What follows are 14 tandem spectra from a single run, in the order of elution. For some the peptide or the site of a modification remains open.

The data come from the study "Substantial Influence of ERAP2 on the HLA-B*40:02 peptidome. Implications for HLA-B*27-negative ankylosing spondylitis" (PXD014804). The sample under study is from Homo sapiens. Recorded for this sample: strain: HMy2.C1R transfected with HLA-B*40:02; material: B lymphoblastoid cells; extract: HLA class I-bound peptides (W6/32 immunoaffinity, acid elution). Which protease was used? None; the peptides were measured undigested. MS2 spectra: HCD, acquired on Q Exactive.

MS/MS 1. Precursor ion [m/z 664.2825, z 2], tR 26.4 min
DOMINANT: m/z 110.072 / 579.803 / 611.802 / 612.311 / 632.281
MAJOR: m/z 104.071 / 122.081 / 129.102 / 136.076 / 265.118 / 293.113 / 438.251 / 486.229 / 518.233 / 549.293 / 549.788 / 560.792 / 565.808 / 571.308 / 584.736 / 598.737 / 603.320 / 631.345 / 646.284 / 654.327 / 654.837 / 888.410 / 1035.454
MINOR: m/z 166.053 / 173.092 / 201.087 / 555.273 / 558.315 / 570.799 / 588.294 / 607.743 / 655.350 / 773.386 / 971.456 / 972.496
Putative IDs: {"YEM[Oxidation]DSSSRSHL": "probable"}
Modified residues: oxidation on M3; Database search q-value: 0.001
Interpreted peaks: 110.072 H immonium | 136.076 Y immonium | 265.118 a2 | 293.113 b2 | 486.229 y9-CH4SO++ | 518.233 y9++ | 598.737 b10++ | 632.281 precursor-CH4SO++ | 773.386 y7 | 888.410 y8 | 971.456 y9-CH4SO | 1035.454 y9

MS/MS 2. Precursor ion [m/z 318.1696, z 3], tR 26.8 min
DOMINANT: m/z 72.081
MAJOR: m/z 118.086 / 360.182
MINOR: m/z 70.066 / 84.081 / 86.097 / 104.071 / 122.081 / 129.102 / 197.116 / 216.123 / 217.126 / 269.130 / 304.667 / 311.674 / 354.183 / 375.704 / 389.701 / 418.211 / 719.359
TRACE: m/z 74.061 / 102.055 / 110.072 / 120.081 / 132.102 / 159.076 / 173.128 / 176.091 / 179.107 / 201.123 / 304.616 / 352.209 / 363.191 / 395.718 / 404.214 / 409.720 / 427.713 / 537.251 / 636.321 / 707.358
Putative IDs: {"GEHRGLGAGV": "probable"}
Modified residues: none; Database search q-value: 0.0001
Interpreted peaks: 72.081 V immonium | 86.097 L/I immonium | 102.055 E immonium | 110.072 H immonium | 118.086 y1 | 159.076 a2 | 269.130 b5++ | 354.183 b7++ | 389.701 b8++ | 418.211 b9++ | 537.251 b5 | 707.358 b7

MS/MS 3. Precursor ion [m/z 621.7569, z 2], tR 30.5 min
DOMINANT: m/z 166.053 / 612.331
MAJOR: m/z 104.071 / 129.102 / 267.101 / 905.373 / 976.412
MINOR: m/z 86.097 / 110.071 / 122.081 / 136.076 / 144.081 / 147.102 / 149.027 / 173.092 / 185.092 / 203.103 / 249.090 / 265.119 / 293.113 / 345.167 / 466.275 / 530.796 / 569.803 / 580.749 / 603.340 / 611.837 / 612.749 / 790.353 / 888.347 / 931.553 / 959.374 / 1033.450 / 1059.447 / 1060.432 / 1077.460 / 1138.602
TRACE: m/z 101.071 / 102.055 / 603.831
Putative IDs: {"QERNFDDATM[Oxidation]": "probable"}
Modified residues: oxidation on M10; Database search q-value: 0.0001
Interpreted peaks: 101.071 a1 | 102.055 E immonium | 166.053 y1 | 203.103 y2-CH4SO | 249.090 y2-H2O | 267.101 y2 | 612.749 precursor-H2O++ | 790.353 b6 | 888.347 b7-NH3 | 905.373 b7 | 976.412 b8 | 1059.447 b9-H2O | 1060.432 b9-NH3 | 1077.460 b9

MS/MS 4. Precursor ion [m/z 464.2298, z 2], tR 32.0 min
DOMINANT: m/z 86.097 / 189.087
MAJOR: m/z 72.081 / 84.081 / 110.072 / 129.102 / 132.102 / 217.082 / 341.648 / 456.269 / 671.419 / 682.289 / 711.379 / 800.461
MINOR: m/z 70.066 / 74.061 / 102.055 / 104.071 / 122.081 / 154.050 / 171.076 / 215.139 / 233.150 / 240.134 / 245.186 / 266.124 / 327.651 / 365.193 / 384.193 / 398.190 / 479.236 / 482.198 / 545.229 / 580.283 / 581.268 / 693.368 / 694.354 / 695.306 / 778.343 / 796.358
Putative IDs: {"SEGAHVNTL": "confident"}
Modified residues: none; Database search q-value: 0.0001
Interpreted peaks: 72.081 V immonium | 74.061 T immonium | 86.097 L/I immonium | 102.055 E immonium | 110.072 H immonium | 132.102 y1 | 189.087 a2 | 215.139 y2-H2O | 217.082 b2 | 233.150 y2 | 266.124 GAH internal | 365.193 GAHV internal | 482.198 b5 | 581.268 b6 | 693.368 y7-H2O | 694.354 y7-NH3 | 695.306 b7 | 711.379 y7 | 778.343 b8-H2O | 796.358 b8

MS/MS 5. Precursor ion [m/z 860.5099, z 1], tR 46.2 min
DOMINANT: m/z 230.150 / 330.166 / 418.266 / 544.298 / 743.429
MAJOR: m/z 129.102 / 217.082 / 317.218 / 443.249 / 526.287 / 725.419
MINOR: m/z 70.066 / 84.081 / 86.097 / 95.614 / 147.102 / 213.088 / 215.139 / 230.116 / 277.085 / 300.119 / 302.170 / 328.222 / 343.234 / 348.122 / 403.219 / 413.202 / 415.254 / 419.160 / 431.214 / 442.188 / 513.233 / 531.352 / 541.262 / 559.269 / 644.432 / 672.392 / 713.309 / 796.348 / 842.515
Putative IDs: {"SELITKAV": "confident"}
Modified residues: none; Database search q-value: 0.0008
Interpreted peaks: 84.081 K-NH3 immonium | 86.097 L/I immonium | 215.139 IT internal | 217.082 b2 | 230.150 TK internal | 302.170 a3 | 317.218 y3 | 328.222 LIT internal | 330.166 b3 | 343.234 ITK internal | 415.254 a4 | 418.266 y4 | 443.249 b4 | 526.287 b5-H2O | 531.352 y5 | 544.298 b5 | 644.432 y6 | 672.392 b6 | 725.419 b7-H2O | 743.429 b7

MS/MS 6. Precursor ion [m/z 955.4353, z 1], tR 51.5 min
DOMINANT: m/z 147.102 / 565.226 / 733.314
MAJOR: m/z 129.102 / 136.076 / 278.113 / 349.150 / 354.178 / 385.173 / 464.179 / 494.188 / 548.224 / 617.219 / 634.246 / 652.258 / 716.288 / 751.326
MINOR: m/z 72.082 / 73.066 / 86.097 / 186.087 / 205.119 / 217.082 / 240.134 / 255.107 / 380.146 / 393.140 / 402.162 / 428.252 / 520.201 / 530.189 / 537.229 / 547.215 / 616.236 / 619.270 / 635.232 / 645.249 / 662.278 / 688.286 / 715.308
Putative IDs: {"TDYNASVSV": "confident"}
Modified residues: none; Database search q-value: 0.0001
Interpreted peaks: 72.082 V immonium | 136.076 Y immonium | 186.087 NA internal | 205.119 y2 | 217.082 b2 | 278.113 YN internal | 349.150 YNA internal | 380.146 b3 | 393.140 DYN internal | 464.179 DYNA internal | 494.188 b4 | 537.229 a5 | 547.215 b5-H2O | 565.226 b5 | 634.246 b6-H2O | 635.232 b6-NH3 | 652.258 b6 | 733.314 b7-H2O | 751.326 b7

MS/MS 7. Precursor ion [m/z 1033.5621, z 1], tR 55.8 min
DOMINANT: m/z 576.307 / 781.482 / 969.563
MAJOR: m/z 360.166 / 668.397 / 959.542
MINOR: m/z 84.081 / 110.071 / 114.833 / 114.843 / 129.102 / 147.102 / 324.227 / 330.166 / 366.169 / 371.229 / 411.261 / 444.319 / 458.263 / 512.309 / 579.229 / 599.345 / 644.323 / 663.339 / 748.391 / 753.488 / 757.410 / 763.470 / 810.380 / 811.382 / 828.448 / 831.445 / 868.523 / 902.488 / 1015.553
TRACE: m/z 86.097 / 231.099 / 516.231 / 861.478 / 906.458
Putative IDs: {"KEISPLLSM[Oxidation]": "confident"}
Modified residues: oxidation on M9; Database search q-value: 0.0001
Interpreted peaks: 84.081 K-NH3 immonium | 86.097 L/I immonium | 324.227 PLL internal | 330.166 EIS internal | 366.169 y3 | 371.229 b3 | 411.261 ISPL internal | 458.263 b4 | 512.309 y5-CH4SO | 576.307 y5 | 663.339 y6 | 668.397 b6 | 753.488 a7 | 763.470 b7-H2O | 781.482 b7 | 868.523 b8 | 969.563 precursor-CH4SO | 1015.553 precursor-H2O

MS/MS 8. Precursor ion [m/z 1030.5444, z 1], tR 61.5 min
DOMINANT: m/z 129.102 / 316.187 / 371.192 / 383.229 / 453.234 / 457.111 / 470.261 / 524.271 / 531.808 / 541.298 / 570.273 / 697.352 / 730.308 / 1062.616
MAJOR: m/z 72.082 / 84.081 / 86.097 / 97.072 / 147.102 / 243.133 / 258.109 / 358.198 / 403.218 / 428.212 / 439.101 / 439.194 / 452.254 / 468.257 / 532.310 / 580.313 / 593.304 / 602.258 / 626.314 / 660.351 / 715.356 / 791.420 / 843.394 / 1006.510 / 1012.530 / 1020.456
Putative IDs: {"QEIVASSPSL": "confident"}
Modified residues: none; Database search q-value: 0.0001
Interpreted peaks: 72.082 V immonium | 86.097 L/I immonium | 258.109 b2 | 316.187 y3 | 371.192 b3 | 403.218 y4 | 470.261 b4 | 524.271 b5-NH3 | 541.298 b5 | 660.351 y7 | 697.352 b7-H2O | 715.356 b7 | 1012.530 precursor-H2O

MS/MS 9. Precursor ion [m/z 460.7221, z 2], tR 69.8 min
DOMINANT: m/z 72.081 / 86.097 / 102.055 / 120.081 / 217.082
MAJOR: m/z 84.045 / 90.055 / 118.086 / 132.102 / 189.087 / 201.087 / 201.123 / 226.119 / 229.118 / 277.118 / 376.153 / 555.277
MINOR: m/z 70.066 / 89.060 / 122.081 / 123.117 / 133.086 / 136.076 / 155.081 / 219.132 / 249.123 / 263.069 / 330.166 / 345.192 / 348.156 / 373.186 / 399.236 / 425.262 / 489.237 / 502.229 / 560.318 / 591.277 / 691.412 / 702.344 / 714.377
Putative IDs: {"SELPGAFEA": "confident"}
Modified residues: none; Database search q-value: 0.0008
Interpreted peaks: 70.066 P immonium | 84.045 E-H2O immonium | 86.097 L/I immonium | 90.055 y1 | 102.055 E immonium | 120.081 F immonium | 155.081 PG internal | 189.087 a2 | 201.087 y2-H2O | 217.082 b2 | 226.119 PGA internal | 249.123 FE-CO internal | 277.118 FE internal | 330.166 b3 | 348.156 y3-H2O | 373.186 PGAF internal | 502.229 PGAFE internal | 555.277 b6 | 591.277 y6 | 702.344 b7

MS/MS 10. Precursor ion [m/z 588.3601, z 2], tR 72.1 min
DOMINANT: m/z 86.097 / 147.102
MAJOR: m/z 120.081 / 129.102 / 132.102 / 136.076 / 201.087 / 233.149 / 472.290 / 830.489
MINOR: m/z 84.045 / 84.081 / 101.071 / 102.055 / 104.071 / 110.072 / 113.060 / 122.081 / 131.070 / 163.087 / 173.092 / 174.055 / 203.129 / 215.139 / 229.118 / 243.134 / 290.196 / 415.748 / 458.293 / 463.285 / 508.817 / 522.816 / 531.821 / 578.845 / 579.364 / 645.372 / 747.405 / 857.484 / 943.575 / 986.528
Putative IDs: {"FERVLGKITL": "probable"}
Modified residues: none; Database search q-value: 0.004
Interpreted peaks: 84.045 E-H2O immonium | 84.081 K-NH3 immonium | 86.097 L/I immonium | 102.055 E immonium | 120.081 F immonium | 132.102 y1 | 215.139 y2-H2O | 233.149 y2 | 415.748 b7++ | 463.285 b8-H2O++ | 472.290 b8++ | 522.816 b9++ | 645.372 b5 | 830.489 b7 | 943.575 b8

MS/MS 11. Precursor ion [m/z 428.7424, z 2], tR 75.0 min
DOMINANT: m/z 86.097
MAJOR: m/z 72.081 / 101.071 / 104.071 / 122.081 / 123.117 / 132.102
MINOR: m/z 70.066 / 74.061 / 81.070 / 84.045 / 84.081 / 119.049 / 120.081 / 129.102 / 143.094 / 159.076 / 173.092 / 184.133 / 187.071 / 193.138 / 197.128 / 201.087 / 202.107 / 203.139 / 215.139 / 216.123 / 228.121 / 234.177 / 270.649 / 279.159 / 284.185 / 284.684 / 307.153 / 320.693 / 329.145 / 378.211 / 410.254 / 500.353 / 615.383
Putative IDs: {"GEGPVITAL": "possible"}
Interpreted peaks: 70.066 P immonium | 72.081 V immonium | 74.061 T immonium | 84.045 E-H2O immonium | 86.097 L/I immonium | 132.102 y1 | 159.076 a2 | 187.071 b2 | 203.139 y2

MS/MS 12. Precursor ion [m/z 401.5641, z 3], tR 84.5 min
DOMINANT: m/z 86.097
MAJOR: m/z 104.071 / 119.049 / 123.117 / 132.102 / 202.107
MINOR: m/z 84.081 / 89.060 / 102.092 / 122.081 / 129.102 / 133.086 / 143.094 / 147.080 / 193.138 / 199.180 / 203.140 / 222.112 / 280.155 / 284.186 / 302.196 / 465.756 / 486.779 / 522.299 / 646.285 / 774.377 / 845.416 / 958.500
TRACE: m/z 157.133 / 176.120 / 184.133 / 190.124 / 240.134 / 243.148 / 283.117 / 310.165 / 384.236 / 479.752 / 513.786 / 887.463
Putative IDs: {"KESWDKILAL": "confident"}
Modified residues: none; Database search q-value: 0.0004
Interpreted peaks: 84.081 K-NH3 immonium | 86.097 L/I immonium | 132.102 y1 | 203.140 y2 | 240.134 b2-H2O | 646.285 b5 | 774.377 b6 | 887.463 b7

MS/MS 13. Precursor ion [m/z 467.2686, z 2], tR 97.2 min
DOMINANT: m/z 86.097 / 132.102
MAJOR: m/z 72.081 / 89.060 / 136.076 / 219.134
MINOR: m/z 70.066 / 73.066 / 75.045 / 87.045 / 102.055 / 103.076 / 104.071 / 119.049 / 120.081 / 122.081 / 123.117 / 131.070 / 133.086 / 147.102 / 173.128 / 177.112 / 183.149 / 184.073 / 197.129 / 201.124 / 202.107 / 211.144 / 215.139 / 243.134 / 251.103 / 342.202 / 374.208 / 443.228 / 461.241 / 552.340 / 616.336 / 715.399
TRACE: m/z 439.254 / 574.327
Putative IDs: {"IEVPLYSL": "confident"}
Modified residues: none; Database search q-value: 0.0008
Interpreted peaks: 70.066 P immonium | 72.081 V immonium | 86.097 L/I immonium | 102.055 E immonium | 132.102 y1 | 136.076 Y immonium | 183.149 PL-CO internal | 197.129 VP internal | 201.124 y2-H2O | 211.144 PL internal | 215.139 a2 | 219.134 y2 | 243.134 b2 | 251.103 YS internal | 342.202 b3 | 374.208 PLY internal | 439.254 b4 | 461.241 PLYS internal | 552.340 b5 | 574.327 y5-H2O | 715.399 b6

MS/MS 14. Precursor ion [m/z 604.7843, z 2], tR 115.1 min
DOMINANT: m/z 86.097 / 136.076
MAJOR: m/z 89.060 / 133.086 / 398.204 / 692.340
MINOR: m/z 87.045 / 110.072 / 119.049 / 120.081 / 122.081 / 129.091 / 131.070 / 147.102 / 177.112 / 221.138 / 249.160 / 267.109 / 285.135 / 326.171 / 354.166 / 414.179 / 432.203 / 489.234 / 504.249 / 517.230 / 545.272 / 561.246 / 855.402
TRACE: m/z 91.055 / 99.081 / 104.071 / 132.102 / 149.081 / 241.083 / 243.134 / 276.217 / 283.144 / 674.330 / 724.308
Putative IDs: {"[Gln->pyro-Glu]-QELYFFHEL": "confident"}
Modified residues: cyclisation to pyroglutamate on the N-terminus; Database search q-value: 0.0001
Interpreted peaks: 86.097 L/I immonium | 110.072 H immonium | 120.081 F immonium | 132.102 y1 | 136.076 Y immonium | 241.083 b2 | 243.134 y2-H2O | 267.109 HE internal | 285.135 FH internal | 326.171 a3 | 354.166 b3 | 398.204 y3 | 414.179 FHE internal | 432.203 FFH internal | 489.234 a4 | 517.230 b4 | 545.272 y4 | 561.246 FFHE internal | 674.330 y5-H2O | 692.340 y5 | 855.402 y6